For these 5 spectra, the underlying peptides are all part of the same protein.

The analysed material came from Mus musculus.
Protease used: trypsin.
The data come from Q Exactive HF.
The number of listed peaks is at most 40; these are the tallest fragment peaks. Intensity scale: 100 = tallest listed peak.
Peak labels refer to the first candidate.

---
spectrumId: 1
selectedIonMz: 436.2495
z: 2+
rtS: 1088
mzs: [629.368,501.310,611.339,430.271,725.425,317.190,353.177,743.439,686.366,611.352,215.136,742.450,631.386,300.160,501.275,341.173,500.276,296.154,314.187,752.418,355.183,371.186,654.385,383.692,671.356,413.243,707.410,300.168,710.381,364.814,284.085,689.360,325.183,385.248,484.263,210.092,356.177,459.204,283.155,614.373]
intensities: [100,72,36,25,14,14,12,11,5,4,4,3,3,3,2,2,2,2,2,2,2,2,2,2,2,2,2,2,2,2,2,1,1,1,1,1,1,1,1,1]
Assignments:
a2	215.136
y3-NH3	300.160
y3	317.190
b3-H2O	353.177
b3	371.186
y4-NH3	413.243
y4	430.271
y5	501.310
y6	629.368
y7-NH3	725.425
y7	742.450
Possible peptides:
* EIQAIAAR: near certain, 99%

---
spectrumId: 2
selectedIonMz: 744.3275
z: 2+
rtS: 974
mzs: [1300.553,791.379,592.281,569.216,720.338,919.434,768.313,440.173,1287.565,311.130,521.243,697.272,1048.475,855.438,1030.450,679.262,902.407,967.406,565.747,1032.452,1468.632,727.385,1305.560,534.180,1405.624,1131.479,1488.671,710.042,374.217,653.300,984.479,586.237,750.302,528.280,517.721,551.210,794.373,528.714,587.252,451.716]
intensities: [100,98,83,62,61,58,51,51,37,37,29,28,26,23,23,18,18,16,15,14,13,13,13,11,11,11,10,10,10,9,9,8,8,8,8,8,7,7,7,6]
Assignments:
b3	311.130
y3	374.217
b4	440.173
y8-NH3++	451.716
y4	521.243
b5-H2O	551.210
b5	569.216
y5	592.281
y11++	653.300
b6-H2O	679.262
b6	697.272
y6	720.338
b7-H2O	750.302
b7	768.313
y7	791.379
y8-CH4SO	855.438
y8-NH3	902.407
y8	919.434
b9	967.406
y9-CH4SO	984.479
y9-H2O	1030.450
y9	1048.475
y11-H2O	1287.565
y11	1305.560
Possible peptides:
* [-17.0265]-QAQEEQAQAM[+15.9949]QAR: near certain, 99%

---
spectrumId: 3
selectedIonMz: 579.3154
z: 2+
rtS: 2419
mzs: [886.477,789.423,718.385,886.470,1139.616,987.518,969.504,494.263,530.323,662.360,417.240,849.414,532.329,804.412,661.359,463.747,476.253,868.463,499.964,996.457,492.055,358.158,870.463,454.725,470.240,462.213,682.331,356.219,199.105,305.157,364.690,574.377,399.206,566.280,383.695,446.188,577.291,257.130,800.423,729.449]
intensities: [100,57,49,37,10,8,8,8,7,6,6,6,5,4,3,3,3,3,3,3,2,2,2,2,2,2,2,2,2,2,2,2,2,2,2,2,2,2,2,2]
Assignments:
internal TP	199.105
y3	417.240
internal PAGML	470.240
y9++	494.263
y4	530.323
y5	661.359
y6	718.385
y7	789.423
y8-H2O	868.463
y8	886.477
y9-H2O	969.504
y9	987.518
Possible peptides:
* GLTPAGMLIER: near certain, 99%

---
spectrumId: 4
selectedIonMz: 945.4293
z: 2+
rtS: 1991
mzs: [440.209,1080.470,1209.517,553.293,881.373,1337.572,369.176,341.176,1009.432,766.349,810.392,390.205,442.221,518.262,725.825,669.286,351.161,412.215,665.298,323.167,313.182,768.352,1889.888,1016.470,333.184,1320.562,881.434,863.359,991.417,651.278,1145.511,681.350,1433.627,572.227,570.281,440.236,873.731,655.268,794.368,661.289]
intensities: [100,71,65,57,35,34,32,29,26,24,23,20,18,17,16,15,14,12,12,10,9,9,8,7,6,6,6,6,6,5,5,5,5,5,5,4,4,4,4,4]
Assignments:
internal ALQ	313.182
y3	333.184
b4-H2O	351.161
b4	369.176
y4	390.205
a5	412.215
b5	440.209
y5	518.262
b6	553.293
y6	665.298
y12++	669.286
b7	681.350
y13++	725.825
y7	766.349
b8	810.392
y8-H2O	863.359
y8	881.373
b9	881.434
y9-H2O	991.417
y9	1009.432
y10-CH4SO	1016.470
y10	1080.470
y11-CH4SO	1145.511
y11	1209.517
y12-NH3	1320.562
y12	1337.572
y13-NH3	1433.627
Possible peptides:
* [-17.0265]-QGTVALQEAQDTM[+15.9949]QGTGR: near certain, 99%

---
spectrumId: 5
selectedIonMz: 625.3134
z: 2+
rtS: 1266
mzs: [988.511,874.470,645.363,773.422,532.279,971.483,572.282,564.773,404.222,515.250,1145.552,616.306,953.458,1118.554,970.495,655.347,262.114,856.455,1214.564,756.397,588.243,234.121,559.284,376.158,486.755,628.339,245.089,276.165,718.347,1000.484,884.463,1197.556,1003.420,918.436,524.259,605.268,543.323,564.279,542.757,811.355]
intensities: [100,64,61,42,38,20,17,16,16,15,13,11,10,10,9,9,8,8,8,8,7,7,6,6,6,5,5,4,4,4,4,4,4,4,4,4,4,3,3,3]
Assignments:
a2	234.121
b2-NH3	245.089
b2	262.114
y2	276.165
b3	376.158
y3	404.222
y4-NH3	515.250
y4	532.279
y9-H2O++	559.284
b5-NH3	588.243
b5	605.268
prec-H2O++	616.306
y5-NH3	628.339
y5	645.363
b6	718.347
y6-NH3	756.397
y6	773.422
y7-H2O	856.455
y7	874.470
y8-H2O	970.495
y8-NH3	971.483
y8	988.511
y9-NH3	1118.554
Possible peptides:
* NFNTQLQQTR: near certain, 99%

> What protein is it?
Laminin subunit beta-3 (Lamb3, Q61087).

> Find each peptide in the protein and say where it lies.
GLTPAGMLIER (125-135), NFNTQLQQTR (837-846), EIQAIAAR (930-937), QGTVALQEAQDTMQGTGR (985-1002), QAQEEQAQAMQAR (1045-1057).

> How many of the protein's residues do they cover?
A total of 60 of 1168 residues (5%).